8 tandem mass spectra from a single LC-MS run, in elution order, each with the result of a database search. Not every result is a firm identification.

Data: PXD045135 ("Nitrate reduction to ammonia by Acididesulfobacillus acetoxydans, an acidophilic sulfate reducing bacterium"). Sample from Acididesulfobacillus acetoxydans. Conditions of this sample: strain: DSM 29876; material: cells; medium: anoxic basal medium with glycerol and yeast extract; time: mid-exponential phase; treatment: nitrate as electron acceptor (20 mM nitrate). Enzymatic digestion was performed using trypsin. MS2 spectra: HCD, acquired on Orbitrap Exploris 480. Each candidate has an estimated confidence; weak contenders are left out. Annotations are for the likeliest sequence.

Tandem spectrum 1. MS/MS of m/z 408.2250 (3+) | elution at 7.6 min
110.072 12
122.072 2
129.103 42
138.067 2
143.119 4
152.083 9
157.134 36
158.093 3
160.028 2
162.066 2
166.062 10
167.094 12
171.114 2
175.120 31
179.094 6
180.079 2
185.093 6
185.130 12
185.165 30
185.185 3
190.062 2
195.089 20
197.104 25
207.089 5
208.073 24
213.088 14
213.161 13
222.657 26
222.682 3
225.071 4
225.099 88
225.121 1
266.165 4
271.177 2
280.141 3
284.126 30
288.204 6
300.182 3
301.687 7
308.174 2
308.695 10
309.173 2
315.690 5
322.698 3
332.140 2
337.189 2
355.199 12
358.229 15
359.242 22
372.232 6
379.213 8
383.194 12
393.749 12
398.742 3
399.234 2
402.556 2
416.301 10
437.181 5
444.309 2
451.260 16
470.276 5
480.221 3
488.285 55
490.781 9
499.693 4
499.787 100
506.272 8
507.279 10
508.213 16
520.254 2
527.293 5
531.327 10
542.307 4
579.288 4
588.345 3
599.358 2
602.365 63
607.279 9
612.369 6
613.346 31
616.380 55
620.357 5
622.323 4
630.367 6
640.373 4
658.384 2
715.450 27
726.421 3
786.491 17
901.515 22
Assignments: 499.79 y9²⁺, 225.10 b2, 488.29 y4, 616.38 y5, 157.13 int(AL-CO), 175.12 y1, 284.13 int(PDA), 715.45 y6, 197.10 a2, 359.24 y3, 901.52 y8, 786.49 y7, 508.21 b5, 451.26 y8²⁺, 358.23 y6²⁺, 213.09 int(PD), 393.75 y7²⁺, 383.19 int(PDAV), 185.13 int(AL), 110.07 imm(H), 308.70 y5²⁺, 490.78 y9-H2O²⁺, 379.21 y10³⁺, 288.20 y2, 185.09 int(PD-CO), 207.09 b2-H2O, 470.28 y4-H2O, 437.18 b4, 143.12 int(AV-CO), 158.09 y1-NH3, 480.22 a5, 300.18 y5-NH3²⁺, 271.18 y2-NH3, 599.36 y5-NH3, 171.11 int(AV)
Putative peptide: SHPDAVKEALR
Confidence: 0.99

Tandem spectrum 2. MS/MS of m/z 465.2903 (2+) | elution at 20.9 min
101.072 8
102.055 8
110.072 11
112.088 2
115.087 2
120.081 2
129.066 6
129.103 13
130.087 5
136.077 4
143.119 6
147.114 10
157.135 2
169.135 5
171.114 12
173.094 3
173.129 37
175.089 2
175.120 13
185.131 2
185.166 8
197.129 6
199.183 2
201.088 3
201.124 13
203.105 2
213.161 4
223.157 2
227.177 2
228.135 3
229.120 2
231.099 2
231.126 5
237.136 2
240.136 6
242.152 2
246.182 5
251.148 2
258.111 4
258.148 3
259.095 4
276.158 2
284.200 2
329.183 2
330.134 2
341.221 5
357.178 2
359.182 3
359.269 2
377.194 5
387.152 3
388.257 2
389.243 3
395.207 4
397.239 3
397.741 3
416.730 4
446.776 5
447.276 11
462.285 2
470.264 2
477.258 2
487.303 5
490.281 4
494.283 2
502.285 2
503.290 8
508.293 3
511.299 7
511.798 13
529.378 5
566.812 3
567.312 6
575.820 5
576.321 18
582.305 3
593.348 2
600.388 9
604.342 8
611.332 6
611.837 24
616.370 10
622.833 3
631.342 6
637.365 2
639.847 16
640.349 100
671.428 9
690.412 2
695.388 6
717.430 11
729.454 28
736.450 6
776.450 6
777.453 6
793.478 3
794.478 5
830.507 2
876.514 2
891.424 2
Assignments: 173.13 a2, 729.45 y6, 201.12 b2, 129.10 y1-H2O, 147.11 y1, 616.37 y5, 503.29 y4, 102.06 imm(E), 130.09 y1-NH3, 258.15 y2-H2O, 389.24 y3, 276.16 y2
Putative peptide: TVILNLEK
Confidence: 0.99
Likely co-fragmented peptide: GSLALQIAR, charge 2, m/z 464.78; its peaks: 175.12 y1, 329.18 b4, 487.30 y4, 600.39 y5, 671.43 y6

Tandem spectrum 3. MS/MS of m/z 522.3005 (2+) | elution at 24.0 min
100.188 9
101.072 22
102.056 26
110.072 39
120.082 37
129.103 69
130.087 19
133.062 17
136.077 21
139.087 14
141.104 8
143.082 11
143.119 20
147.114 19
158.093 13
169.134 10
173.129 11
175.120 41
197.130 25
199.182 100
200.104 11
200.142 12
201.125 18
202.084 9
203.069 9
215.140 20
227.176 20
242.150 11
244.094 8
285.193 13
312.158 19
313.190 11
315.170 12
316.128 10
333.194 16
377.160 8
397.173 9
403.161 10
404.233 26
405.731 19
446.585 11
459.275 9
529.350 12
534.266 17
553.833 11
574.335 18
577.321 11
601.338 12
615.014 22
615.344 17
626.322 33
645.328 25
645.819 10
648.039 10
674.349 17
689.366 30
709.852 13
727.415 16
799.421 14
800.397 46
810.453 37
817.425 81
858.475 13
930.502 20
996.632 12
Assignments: 199.18 a2, 817.43 y7, 129.10 y1-H2O, 800.40 y7-NH3, 689.37 y6, 404.23 y3, 101.07 imm(Q), 227.18 b2, 930.50 y8, 147.11 y1, 130.09 y1-NH3, 574.34 y5, 333.19 y2, 799.42 y7-H2O, 242.15 int(GIA)
Putative peptide: LIQDGIAWK
Confidence: 0.99

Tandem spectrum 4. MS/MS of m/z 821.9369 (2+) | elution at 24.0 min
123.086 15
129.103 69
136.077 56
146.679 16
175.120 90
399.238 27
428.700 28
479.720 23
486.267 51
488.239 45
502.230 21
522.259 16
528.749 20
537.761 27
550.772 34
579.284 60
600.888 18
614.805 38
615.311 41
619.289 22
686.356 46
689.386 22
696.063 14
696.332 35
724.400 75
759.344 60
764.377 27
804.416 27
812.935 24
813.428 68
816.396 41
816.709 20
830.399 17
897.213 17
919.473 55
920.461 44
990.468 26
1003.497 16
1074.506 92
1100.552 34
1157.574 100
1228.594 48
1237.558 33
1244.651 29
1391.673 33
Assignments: 175.12 y1, 724.40 b6, 813.43 precursor-NH3²⁺, 919.47 y8, 1244.65 y11, 399.24 b3, 812.94 precursor-H2O²⁺, 689.39 y6
Putative peptide: RIEPLDTEAMAQIR
Confidence: 0.90

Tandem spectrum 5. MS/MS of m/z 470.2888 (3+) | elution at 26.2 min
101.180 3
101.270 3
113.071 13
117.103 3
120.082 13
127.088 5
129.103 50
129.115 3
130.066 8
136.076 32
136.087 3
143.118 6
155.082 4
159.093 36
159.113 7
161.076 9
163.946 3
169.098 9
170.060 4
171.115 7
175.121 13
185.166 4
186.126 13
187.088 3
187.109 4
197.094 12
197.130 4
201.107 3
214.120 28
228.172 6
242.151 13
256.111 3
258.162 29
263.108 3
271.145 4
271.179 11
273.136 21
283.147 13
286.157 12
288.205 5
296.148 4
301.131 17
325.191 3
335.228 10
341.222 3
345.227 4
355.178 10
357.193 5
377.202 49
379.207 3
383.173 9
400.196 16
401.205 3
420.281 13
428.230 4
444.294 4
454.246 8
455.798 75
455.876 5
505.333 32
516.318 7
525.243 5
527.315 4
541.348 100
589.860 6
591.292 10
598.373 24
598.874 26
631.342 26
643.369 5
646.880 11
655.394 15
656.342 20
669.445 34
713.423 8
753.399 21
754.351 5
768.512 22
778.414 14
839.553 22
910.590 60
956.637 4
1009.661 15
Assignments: 541.35 y5, 455.80 y9²⁺, 910.59 y9, 159.09 imm(W), 669.45 y6, 505.33 y10²⁺, 258.16 int(WV-CO), 214.12 b2, 598.87 y11²⁺ M+1, 598.37 y11²⁺, 768.51 y7, 839.55 y8, 273.14 int(NW-CO), 301.13 int(NW), 400.20 b3, 655.39 y12²⁺, 1009.66 y10, 420.28 y8²⁺, 242.15 int(VAA), 175.12 y1, 186.13 a2, 197.09 b2-NH3, 286.16 int(WV), 271.18 y5²⁺, 646.88 y12-NH3²⁺, 335.23 y6²⁺, 383.17 b3-NH3, 171.12 int(VA), 589.86 y11-NH3²⁺, 228.17 int(VK), 143.12 int(VA-CO), 288.21 y2, 357.19 int(WVA), 345.23 y3, 428.23 int(WVAA), 197.13 int(PV), 444.29 y4, 341.22 int(VAAV), 129.12 imm(R)
Putative peptide: VNWVAAVKPVGLR
Confidence: 0.99

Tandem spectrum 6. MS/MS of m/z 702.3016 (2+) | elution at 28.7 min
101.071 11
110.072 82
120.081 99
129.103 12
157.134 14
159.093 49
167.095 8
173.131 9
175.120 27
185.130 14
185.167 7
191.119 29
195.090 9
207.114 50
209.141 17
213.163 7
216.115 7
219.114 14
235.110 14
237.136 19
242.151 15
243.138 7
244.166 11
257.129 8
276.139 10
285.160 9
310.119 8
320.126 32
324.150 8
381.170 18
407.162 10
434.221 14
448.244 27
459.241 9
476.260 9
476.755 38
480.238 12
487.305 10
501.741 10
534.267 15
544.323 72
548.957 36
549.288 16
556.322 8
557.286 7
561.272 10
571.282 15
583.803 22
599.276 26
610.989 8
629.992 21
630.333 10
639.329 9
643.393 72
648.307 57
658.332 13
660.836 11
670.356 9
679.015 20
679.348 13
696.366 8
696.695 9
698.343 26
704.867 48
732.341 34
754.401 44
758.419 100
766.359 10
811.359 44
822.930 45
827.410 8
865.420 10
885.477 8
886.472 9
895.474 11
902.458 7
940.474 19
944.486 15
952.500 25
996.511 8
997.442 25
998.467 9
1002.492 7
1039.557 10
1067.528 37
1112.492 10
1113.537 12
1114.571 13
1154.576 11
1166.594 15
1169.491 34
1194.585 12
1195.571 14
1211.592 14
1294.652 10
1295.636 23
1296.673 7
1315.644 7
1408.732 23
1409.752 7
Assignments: 120.08 imm(F), 648.31 y6, 207.11 a2, 159.09 imm(W), 811.36 y7, 1169.49 y10, 320.13 int(FGD), 175.12 y1, 997.44 y8, 235.11 b2, 1112.49 y9, 407.16 b4, 561.27 y5
Putative peptide: SFGDWYSAAEDR
Confidence: 0.99
Likely co-fragmented peptide: AFGWHVIEVDGHDVGALQR, charge 3, m/z 702.69; its peaks: 219.11 b2, 487.31 y4, 544.32 y5, 599.28 b5, 643.39 y6, 698.34 b6, 758.42 y7, 940.47 b8, 952.50 y9, 1067.53 y10, 1154.58 b10, 1166.59 y11, 1211.59 b11, 1295.64 y12, 1408.73 y13

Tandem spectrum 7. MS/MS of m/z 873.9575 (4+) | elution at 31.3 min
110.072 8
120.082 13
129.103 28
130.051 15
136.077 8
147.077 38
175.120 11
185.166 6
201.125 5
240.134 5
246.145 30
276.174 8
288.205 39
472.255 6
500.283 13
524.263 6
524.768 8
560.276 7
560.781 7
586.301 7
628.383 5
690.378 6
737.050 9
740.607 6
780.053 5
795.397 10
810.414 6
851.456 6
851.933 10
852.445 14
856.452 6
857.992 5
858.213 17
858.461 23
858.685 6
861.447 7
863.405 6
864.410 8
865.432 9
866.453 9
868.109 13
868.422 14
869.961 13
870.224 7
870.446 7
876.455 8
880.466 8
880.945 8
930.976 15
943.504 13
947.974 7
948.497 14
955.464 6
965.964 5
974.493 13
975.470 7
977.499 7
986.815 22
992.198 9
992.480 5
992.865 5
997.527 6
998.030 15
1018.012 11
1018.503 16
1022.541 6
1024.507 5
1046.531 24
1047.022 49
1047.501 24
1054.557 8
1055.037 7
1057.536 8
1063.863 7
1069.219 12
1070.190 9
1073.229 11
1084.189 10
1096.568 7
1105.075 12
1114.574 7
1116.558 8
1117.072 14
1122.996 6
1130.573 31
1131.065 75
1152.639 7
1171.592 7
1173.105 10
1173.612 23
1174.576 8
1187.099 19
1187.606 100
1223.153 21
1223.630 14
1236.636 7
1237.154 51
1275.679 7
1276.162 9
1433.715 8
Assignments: 288.21 y2, 943.50 y8, 500.28 y4, 120.08 imm(F), 1069.22 b28³⁺, 1105.08 b19²⁺, 1073.23 y28³⁺, 175.12 y1, 992.20 y26³⁺, 737.05 b19³⁺, 1054.56 b18²⁺, 1057.54 y9, 876.46 b7, 276.17 b2, 1171.59 y10, 586.30 y10²⁺, 947.97 b16²⁺, 1096.57 b19-NH3²⁺, 1275.68 b22²⁺, 690.38 b11²⁺, 997.53 b17²⁺, 472.26 y8²⁺, 628.38 y5
Putative peptide: FKDKELDFSRIPAAEFVNTINNPAM[Oxidation]KPDIR
Confidence: 0.90

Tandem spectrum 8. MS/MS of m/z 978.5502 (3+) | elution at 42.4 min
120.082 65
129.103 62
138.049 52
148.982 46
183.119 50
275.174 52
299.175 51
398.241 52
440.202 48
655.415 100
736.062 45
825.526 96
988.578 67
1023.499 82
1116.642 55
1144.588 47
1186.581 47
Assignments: 655.42 y7, 825.53 y9, 988.58 y10, 129.10 y1-H2O, 1116.64 y11, 398.24 b5, 275.17 y3, 299.18 b4
Putative peptide: AGAVVVEEGGLTSHAAIAALQYGIPAIVGAK
Confidence: 0.60